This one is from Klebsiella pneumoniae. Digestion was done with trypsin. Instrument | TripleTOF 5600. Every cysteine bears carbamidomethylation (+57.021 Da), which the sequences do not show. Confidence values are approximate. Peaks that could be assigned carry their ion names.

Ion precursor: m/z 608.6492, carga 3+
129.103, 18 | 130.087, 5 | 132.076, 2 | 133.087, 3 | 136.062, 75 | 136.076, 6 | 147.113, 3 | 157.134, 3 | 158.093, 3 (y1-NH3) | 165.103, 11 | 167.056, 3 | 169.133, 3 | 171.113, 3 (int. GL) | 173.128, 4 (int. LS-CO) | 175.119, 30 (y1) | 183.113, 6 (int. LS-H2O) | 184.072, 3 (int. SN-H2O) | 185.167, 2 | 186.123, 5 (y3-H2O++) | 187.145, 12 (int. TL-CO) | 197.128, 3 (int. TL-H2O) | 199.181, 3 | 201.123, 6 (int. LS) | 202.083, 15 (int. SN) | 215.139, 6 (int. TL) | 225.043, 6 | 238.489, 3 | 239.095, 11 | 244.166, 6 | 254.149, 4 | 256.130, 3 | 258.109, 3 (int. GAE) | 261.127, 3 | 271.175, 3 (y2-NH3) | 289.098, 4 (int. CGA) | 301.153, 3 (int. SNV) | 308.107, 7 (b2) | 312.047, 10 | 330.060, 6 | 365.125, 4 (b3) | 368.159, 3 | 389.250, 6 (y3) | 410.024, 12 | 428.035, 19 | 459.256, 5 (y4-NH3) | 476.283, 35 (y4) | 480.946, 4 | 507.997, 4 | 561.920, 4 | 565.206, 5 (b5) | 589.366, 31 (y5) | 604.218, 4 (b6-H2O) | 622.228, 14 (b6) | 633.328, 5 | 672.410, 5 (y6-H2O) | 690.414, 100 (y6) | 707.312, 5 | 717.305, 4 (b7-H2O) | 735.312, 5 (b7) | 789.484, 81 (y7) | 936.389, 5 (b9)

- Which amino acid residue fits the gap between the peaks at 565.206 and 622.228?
  The residue matching the gap of 57.022 is glycine (G), residue mass 57.021.

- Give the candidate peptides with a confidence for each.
  1. FCGAEGLSNVVTLSTLR 99%